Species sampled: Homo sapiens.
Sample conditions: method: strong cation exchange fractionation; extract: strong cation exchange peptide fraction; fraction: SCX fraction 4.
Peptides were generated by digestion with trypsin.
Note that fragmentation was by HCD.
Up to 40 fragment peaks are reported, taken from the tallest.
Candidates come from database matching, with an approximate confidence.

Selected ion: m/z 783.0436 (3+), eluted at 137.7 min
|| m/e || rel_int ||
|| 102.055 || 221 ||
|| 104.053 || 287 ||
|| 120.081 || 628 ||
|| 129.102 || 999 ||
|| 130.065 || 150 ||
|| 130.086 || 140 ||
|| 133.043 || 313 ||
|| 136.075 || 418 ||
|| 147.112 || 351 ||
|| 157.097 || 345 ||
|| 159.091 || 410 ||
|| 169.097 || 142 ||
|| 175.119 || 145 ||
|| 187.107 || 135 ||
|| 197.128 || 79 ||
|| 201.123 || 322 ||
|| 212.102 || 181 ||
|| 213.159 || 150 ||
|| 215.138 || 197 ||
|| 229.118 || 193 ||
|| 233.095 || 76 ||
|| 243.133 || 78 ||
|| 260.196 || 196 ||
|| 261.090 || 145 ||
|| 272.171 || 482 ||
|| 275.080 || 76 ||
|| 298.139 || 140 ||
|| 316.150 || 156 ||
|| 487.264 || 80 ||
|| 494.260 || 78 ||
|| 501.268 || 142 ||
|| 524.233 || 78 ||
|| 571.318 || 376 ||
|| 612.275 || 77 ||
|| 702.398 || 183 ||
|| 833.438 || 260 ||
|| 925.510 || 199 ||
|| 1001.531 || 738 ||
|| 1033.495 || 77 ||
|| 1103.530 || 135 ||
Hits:
- GVEGTWVDIC(cam)NNPAMEAEILK as its M+1 isotope, 90%
Monoisotopic mass: 2345.1032 Da
Explained intensity: 63%
Bonds covered: 6 of 20
Protein: Long-chain-fatty-acid--CoA ligase 4 (ACSL4, O60488)
Neutral mass: 2346.109 Da (M+1 peak)
Stretches of unproven order: G1-V2, E3-N12, P13-A14, E16-I19
Labelled peaks:
ion	m/z
y1	147.112
y2	260.196
y6	702.398
y7	833.438
y9	1001.531
y9++	501.268
b2	157.097
y1-NH3	130.086
b6-H2O	612.275
a2	129.102
int(PA)	169.097
int(VE-CO)	201.123
int(NP)	212.102
int(EI-CO)	215.138
int(VE)	229.118
int(ME-CO)	233.095
int(EI)	243.133
int(ME)	261.090
int(C(cam)N)	275.080
immonium E	102.055
immonium M	104.053
immonium C(cam)	133.043
immonium W	159.091